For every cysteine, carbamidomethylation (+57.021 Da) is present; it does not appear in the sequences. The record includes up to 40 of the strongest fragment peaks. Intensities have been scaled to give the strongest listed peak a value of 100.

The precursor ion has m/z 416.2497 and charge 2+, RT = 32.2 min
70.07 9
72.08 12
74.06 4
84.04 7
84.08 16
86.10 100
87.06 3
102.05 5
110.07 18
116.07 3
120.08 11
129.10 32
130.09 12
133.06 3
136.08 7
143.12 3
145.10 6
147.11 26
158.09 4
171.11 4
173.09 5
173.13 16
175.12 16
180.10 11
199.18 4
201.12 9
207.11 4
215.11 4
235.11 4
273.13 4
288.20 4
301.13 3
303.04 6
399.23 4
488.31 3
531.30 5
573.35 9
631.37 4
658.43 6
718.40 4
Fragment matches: 147.11 y1, 631.37 y5, 718.40 y6, 201.12 b2, 129.10 y1-H2O, 130.09 y1-NH3, 173.13 a2, 84.04 imm. E-H2O, 84.08 imm. K-NH3, 86.10 imm. L/I, 87.06 imm. N, 102.05 imm. E
Peptide candidates:
#1 LSKNELK (prob. 0.30)
#2 ISGINSLK (prob. 0.30)
Different peptides fit this precursor.
Measured neutral mass: 830.485 Da

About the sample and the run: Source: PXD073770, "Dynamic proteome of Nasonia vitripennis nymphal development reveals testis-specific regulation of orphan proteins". organism=Nasonia vitripennis. Digestion: trypsin. Source instrument: Q Exactive HF.